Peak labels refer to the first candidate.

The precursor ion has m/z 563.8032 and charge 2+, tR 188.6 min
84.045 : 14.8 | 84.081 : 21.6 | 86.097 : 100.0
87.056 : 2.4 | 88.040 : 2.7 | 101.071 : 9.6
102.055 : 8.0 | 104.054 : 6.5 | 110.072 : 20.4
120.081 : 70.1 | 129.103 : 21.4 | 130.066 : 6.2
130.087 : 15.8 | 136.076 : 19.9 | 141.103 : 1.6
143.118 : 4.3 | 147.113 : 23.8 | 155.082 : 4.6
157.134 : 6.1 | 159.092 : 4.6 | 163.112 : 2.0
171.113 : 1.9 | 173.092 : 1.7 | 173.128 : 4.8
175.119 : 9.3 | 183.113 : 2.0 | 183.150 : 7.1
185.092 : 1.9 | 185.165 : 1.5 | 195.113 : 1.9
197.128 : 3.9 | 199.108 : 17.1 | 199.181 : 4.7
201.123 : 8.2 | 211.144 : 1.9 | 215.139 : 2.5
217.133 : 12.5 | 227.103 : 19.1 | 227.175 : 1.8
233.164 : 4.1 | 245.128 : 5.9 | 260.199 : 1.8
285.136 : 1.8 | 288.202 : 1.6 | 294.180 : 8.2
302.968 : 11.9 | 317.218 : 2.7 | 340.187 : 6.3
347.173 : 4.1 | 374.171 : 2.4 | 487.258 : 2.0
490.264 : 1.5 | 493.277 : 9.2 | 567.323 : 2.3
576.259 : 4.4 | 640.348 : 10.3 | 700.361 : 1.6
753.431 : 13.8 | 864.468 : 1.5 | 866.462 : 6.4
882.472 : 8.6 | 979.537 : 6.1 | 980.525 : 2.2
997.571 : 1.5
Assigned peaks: 147.113 = y1, 294.180 = y2, 493.277 = y4, 640.348 = y5, 753.431 = y6, 882.472 = y7, 979.537 = y8, 490.264 = y8²⁺, 245.128 = b2, 374.171 = b3, 487.258 = b4, 129.103 = y1-H2O, 130.087 = y1-NH3, 864.468 = y7-H2O, 217.133 = a2, 199.108 = PE-CO internal, 227.103 = PE internal, 340.187 = PEL internal, 347.173 = FAQ internal, 84.045 = imm. E-H2O, 84.081 = imm. K-NH3, 86.097 = imm. L/I, 101.071 = imm. Q, 102.055 = imm. E, 120.081 = imm. F
Plausible peptides: {"FPELFAQFK": "near certain"}
Mods: none | Chemical formula: C57H79N11O13 | Theoretical neutral mass: 1125.5859 Da | Error: +5.3 ppm | Share of listed intensity explained: 70% | Backbone bonds with an ion: 7 of 8 | Source protein: Paired amphipathic helix protein Sin3b (SIN3B, O75182) | Position in protein: 355-363 | Measured neutral mass: 1125.592 Da

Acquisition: The sample comes from Homo sapiens. The sample: material: cell line; strain: OVCAR3. Proteins were digested with trypsin. Fragmentation = HCD.